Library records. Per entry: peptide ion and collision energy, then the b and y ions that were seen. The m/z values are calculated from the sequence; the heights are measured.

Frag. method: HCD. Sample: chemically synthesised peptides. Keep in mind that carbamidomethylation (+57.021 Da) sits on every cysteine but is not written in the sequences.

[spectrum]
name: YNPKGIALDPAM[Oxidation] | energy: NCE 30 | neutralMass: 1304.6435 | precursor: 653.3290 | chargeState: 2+
#m/z (Th) | norm. int. | assignment
166.053 | 590 | y1
237.090 | 190 | y2
278.114 | 170 | b2
334.143 | 1000 | y3
449.170 | 220 | y4
486.761 | 40 | b9++
514.776 | 90 | y10++
535.287 | 30 | b10++
560.283 | 40 | b5
562.254 | 10 | y5
633.291 | 50 | y6
673.367 | 130 | b6
744.404 | 60 | b7
857.488 | 70 | b8
931.492 | 10 | y9
972.515 | 350 | b9
1028.544 | 150 | y10
1069.568 | 10 | b10
1140.605 | 100 | b11

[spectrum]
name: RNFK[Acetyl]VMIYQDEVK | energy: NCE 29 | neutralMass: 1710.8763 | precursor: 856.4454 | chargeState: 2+
#m/z (Th) | norm. int. | assignment
147.113 | 500 | y1
246.181 | 400 | y2
375.224 | 120 | y3
409.721 | 80 | b6++
466.263 | 90 | b7++
490.251 | 100 | y4
547.794 | 80 | b8++
588.325 | 90 | b4
618.309 | 110 | y5
669.337 | 90 | b10++
687.394 | 410 | b5
781.373 | 240 | y6
818.434 | 400 | b6
931.518 | 1000 | b7
1025.497 | 90 | y8
1094.582 | 520 | b8
1222.640 | 310 | b9
1337.667 | 470 | b10
1466.710 | 590 | b11
1565.778 | 270 | b12

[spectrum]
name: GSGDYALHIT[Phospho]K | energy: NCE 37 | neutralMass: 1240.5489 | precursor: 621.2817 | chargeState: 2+
#m/z (Th) | norm. int. | assignment
145.061 | 1000 | b2
147.113 | 470 | y1
317.109 | 550 | b4
578.270 | 230 | y4
801.353 | 380 | b8
914.437 | 140 | b9

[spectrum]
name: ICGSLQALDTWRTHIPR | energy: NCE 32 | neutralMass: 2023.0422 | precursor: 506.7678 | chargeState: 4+
#m/z (Th) | norm. int. | assignment
175.119 | 60 | y1
272.172 | 100 | y2
274.122 | 110 | b2
331.143 | 20 | b3
356.202 | 10 | y8+++
385.256 | 30 | y3
390.235 | 20 | y6++
394.544 | 20 | y9+++
418.175 | 190 | b4
432.239 | 30 | y10+++
483.275 | 90 | y7++
522.315 | 20 | y4
531.260 | 130 | b5
533.799 | 490 | y8++
591.312 | 1000 | y9++
623.362 | 40 | y5
637.660 | 40 | y16+++
647.854 | 620 | y10++
659.318 | 60 | b6
683.373 | 940 | y11++
730.355 | 80 | b7
747.402 | 230 | y12++
803.944 | 60 | y13++
847.460 | 60 | y14++
875.971 | 30 | y15++

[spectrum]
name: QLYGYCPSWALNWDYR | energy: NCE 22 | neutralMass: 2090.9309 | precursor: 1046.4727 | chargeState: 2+
#m/z (Th) | norm. int. | assignment
175.119 | 77 | y1
242.150 | 205 | b2
338.182 | 256 | y2
405.213 | 205 | b3
453.209 | 179 | y3
462.235 | 103 | b4
625.298 | 308 | b5
639.289 | 154 | y4
654.312 | 51 | y10++
734.327 | 154 | y11++
753.331 | 308 | y5
785.329 | 308 | b6
844.370 | 51 | y13++
866.416 | 231 | y6
925.901 | 461 | y14++
937.453 | 385 | y7
969.413 | 26 | b8
982.443 | 26 | y15++
1123.532 | 103 | y8
1155.493 | 77 | b9
1210.564 | 77 | y9
1226.530 | 51 | b10
1307.617 | 1000 | y10
1339.614 | 51 | b11
1453.657 | 26 | b12
1467.647 | 436 | y11
1630.711 | 77 | y12
1687.732 | 205 | y13
1754.763 | 26 | b14
1850.796 | 77 | y14

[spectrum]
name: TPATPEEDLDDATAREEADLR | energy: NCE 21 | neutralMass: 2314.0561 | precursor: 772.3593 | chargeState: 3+
#m/z (Th) | norm. int. | assignment
288.203 | 500 | y2
371.193 | 500 | b4
972.943 | 1000 | y17++
1014.437 | 500 | b19++

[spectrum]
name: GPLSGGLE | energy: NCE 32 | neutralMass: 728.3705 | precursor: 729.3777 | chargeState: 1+
#m/z (Th) | norm. int. | assignment
148.060 | 150 | y1
155.081 | 1000 | b2
261.145 | 260 | y2
268.166 | 520 | b3
318.166 | 140 | y3
355.198 | 670 | b4
412.219 | 360 | b5
462.219 | 530 | y5
469.241 | 530 | b6
575.304 | 130 | y6
582.325 | 530 | b7
672.356 | 190 | y7

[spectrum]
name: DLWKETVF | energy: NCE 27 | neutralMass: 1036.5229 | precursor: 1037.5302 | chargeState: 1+
#m/z (Th) | norm. int. | assignment
166.086 | 20 | y1
229.118 | 90 | b2
415.198 | 500 | b3
543.293 | 150 | b4
623.340 | 470 | y5
672.335 | 1000 | b5
773.383 | 760 | b6
809.419 | 230 | y6
872.451 | 820 | b7
922.503 | 50 | y7

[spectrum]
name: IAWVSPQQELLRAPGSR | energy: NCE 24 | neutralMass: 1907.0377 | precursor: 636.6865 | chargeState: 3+
#m/z (Th) | norm. int. | assignment
185.128 | 90 | b2
371.208 | 170 | b3
470.276 | 60 | b4
557.308 | 30 | b5
676.376 | 390 | y12++
711.399 | 10 | b12++
719.892 | 1000 | y13++
769.426 | 470 | y14++
862.466 | 290 | y15++
897.984 | 110 | y16++

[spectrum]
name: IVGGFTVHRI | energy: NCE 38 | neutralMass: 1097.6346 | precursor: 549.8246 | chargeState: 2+
#m/z (Th) | norm. int. | assignment
213.160 | 180 | b2
270.181 | 30 | b3
288.203 | 90 | y2
313.193 | 40 | y5++
327.203 | 10 | b4
386.727 | 30 | y6++
406.227 | 10 | b8++
415.238 | 40 | y7++
425.262 | 180 | y3
443.748 | 110 | y8++
493.283 | 50 | y9++
524.330 | 120 | y4
625.378 | 210 | y5
772.446 | 60 | y6
829.468 | 90 | y7
886.489 | 1000 | y8
985.558 | 160 | y9

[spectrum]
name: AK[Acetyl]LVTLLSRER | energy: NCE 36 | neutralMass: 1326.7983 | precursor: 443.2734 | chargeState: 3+
#m/z (Th) | norm. int. | assignment
175.119 | 200 | y1
242.150 | 300 | b2
274.151 | 20 | y4++
304.162 | 30 | y2
330.693 | 30 | y5++
355.234 | 30 | b3
387.235 | 80 | y6++
437.759 | 330 | y7++
487.293 | 600 | y8++
543.835 | 1000 | y9++
547.295 | 70 | y4
628.888 | 130 | y10++
660.379 | 80 | y5
773.463 | 50 | y6
874.510 | 120 | y7
973.579 | 20 | y8

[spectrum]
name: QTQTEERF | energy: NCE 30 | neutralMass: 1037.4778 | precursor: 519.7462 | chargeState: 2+
#m/z (Th) | norm. int. | assignment
166.086 | 200 | y1
230.114 | 160 | b2
322.187 | 270 | y2
437.207 | 290 | b7++
451.230 | 460 | y3
580.273 | 540 | y4
681.320 | 1000 | y5
809.379 | 480 | y6